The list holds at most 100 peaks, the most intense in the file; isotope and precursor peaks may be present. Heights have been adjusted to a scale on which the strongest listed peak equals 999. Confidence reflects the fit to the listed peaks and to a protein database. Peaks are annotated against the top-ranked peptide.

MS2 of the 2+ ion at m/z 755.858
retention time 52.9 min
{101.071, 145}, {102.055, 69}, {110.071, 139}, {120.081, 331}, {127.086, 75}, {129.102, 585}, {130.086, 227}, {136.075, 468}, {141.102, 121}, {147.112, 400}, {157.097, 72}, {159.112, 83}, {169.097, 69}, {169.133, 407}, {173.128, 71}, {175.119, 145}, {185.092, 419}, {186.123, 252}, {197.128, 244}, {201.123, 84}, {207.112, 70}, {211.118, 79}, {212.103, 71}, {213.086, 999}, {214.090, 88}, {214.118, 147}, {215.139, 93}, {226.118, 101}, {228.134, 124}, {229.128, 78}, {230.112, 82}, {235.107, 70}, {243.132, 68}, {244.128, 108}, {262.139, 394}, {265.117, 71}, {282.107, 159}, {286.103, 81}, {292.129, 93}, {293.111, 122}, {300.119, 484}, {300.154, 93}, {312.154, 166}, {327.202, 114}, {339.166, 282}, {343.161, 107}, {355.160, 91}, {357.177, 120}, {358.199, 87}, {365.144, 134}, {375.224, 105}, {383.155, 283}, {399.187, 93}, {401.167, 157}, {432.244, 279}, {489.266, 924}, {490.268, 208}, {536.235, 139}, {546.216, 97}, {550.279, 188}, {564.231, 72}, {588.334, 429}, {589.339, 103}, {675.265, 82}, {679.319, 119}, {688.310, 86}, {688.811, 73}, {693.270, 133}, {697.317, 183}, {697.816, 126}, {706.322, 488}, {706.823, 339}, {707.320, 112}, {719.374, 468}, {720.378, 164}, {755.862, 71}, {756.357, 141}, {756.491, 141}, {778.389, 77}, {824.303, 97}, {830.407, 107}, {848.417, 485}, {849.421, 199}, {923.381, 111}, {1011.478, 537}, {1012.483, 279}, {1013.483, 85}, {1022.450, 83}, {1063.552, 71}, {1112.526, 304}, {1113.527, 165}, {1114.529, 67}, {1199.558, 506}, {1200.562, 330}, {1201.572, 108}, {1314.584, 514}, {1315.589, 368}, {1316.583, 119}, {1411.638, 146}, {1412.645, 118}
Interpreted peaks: 213.086 PD internal, 489.266 y5, 129.102 y1-H2O, 1011.478 y9, 1314.584 y12, 1199.558 y11, 706.322 y13++, 848.417 y8, 300.119 PDS internal, 136.075 Imm-Y, 719.374 y7, 588.334 y6, 185.092 PD-CO internal, 169.133 a2, 147.112 y1, 262.139 y2, 1315.589 y12 M+1, 706.823 y13++ M+1, 1200.562 y11 M+1, 1112.526 y10, 432.244 y4, 1012.483 y9 M+1, 197.128 b2, 130.086 y1-NH3, 490.268 y5 M+1, 849.421 y8 M+1, 697.317 y13-H2O++, 312.154 b3, 1113.527 y10 M+1, 720.378 y7 M+1, 282.107 PDS-H2O internal, 401.167 PDST internal, 214.118 VGG internal, 1411.638 y13, 693.270 PDSTYE internal, 697.816 y13-H2O++ M+1, 228.134 GGL internal, 293.111 YE internal, 1316.583 y12 M+2, 1412.645 y13 M+1, 327.202 VGGL internal, 707.320 y13++ M+2, 923.381 b8, 244.128 y2-H2O, 1201.572 y11 M+2, 830.407 y8-H2O, 343.161 GGLD internal, 375.224 y3, 589.339 y6 M+1, 399.187 b4, 214.090 PD internal M+1, 358.199 y3-NH3, 1013.483 y9 M+2, 1022.450 b9, 157.097 VG internal, 564.231 PDSTY internal, 755.862 precursor++, 265.117 TY internal, 102.055 Imm-E, 1114.529 y10 M+2
Top hit: VPDSTYEMVGGLDK
ID confidence: very high
Mods: none; Molecular formula: C65H103N15O24S; Calculated mass: 1509.7021 Da; Intensity explained: 76%; Cleavages seen: 13 of 13; Measured neutral mass: 1509.701 Da

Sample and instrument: Organism: Drosophila melanogaster. Digestion protease: trypsin. For these measurements the instrument was Q Exactive and fragmentation was done by HCD.